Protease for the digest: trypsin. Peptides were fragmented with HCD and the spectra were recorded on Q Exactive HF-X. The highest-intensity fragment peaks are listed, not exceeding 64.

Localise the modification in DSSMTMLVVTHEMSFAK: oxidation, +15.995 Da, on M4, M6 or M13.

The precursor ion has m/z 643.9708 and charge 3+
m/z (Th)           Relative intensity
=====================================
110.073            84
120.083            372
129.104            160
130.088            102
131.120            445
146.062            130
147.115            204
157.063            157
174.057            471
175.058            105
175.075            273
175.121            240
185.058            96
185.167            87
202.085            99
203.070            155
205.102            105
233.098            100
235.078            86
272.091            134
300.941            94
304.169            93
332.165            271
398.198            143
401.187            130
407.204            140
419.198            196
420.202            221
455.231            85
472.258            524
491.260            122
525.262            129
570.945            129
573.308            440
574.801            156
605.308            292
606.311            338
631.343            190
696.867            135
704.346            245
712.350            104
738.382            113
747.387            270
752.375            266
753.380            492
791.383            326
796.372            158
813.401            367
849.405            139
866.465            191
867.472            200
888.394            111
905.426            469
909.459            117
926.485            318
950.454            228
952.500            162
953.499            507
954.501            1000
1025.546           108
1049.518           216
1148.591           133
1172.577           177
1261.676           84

M4 bears the modification, and the peptide is DSSM(ox)TMLVVTHEMSFAK. A modification at M4 accounts for y12++ at 696.867 and y13++ at 747.387, whereas one at M6 does not. The modification must be on M4, not on M13, to fit y13++ at 747.387, y8 at 950.454 and y9 at 1049.518.

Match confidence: very high
Ions assigned: 147.12 y1; 712.35 y6; 849.41 y7; 950.45 y8; 1049.52 y9; 525.26 y9++; 1148.59 y10; 574.80 y10++; 1261.68 y11; 631.34 y11++; 696.87 y12++; 747.39 y13++; 203.07 b2; 129.10 y1-H2O; 130.09 y1-NH3; 738.38 y13-H2O++; 185.06 b2-H2O; 272.09 b3-H2O; 175.08 a2; 110.07 imm(H); 120.08 imm(F)
Probably mixed in: QFSHLEAIVNSMTPAER (3+, m/z 644.00): 175.12 y1; 472.26 y4; 573.31 y5; 704.35 y6; 791.38 y7; 813.40 b7; 905.43 y8; 926.49 b8